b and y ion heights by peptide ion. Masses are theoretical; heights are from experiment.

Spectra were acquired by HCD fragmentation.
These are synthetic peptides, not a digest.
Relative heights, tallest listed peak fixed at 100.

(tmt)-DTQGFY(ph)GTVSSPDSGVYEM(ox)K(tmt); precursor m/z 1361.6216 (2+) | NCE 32
• 345.197: 100 b1
• 376.276: 83 y1
• 446.245: 42 b2
• 523.311: 37 y2
• 574.303: 94 b3
• 631.325: 44 b4
• 652.354: 23 y3
• 778.393: 55 b5
• 815.417: 40 y4
• 971.507: 12 y6
• 1021.423: 46 b6
• 1058.539: 79 y7
• 1078.444: 15 b7
• 1179.492: 17 b8
• 1270.619: 61 y9
• 1278.561: 34 b9
• 1357.651: 34 y10
• 1365.593: 10 b10
• 1444.683: 27 y11
• 1452.625: 15 b11
• 1664.704: 43 b13

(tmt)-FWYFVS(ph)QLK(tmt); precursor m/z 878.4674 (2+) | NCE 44
• 376.276: 56 y1
• 377.239: 100 b1
• 489.360: 17 y2
• 563.318: 61 b2
• 617.418: 6 y3
• 726.381: 51 b3
• 873.450: 25 b4
• 972.518: 7 b5

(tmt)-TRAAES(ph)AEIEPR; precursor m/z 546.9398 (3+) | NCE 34
• 175.119: 21 y1
• 244.163: 4 b2^2
• 272.172: 100 y2
• 279.682: 2 b3^2
• 315.200: 4 b4^2
• 331.218: 1 b1
• 379.722: 15 b5^2
• 401.214: 3 y3
• 563.261: 8 b8^2
• 619.803: 5 b9^2
• 643.341: 6 y5
• 684.324: 11 b10^2
• 714.378: 10 y6

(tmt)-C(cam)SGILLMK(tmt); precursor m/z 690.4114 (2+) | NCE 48
• 376.276: 43 y1
• 390.201: 52 b1
• 477.233: 30 b2
• 507.316: 24 y2
• 534.254: 100 b3
• 620.400: 8 y3
• 647.338: 63 b4
• 733.484: 7 y4
• 760.422: 29 b5
• 873.507: 6 b6
• 990.622: 1 y7

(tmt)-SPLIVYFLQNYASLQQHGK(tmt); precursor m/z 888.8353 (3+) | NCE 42
• 285.682: 13 y3^2
• 317.202: 33 b1
• 349.711: 1 y4^2
• 376.276: 23 y1
• 433.297: 79 y2
• 470.282: 1 y6^2
• 513.798: 3 y7^2
• 527.339: 49 b3
• 570.356: 50 y3
• 640.423: 100 b4
• 698.415: 14 y4
• 739.492: 99 b5
• 826.473: 9 y5
• 902.555: 51 b6
• 939.557: 6 y6
• 1026.589: 10 y7
• 1049.623: 21 b7
• 1097.626: 7 y8
• 1162.707: 7 b8
• 1260.690: 2 y9
• 1290.766: 2 b9
• 1374.733: 2 y10
• 1404.809: 1 b10

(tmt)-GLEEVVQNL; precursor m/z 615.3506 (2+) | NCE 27
• 132.102: 5 y1
• 246.145: 38 y2
• 374.203: 20 y3
• 400.276: 1 b2
• 473.272: 5 y4
• 529.318: 4 b3
• 658.361: 29 b4
• 757.429: 100 b5
• 856.498: 90 b6
• 984.556: 41 b7
• 1098.599: 3 b8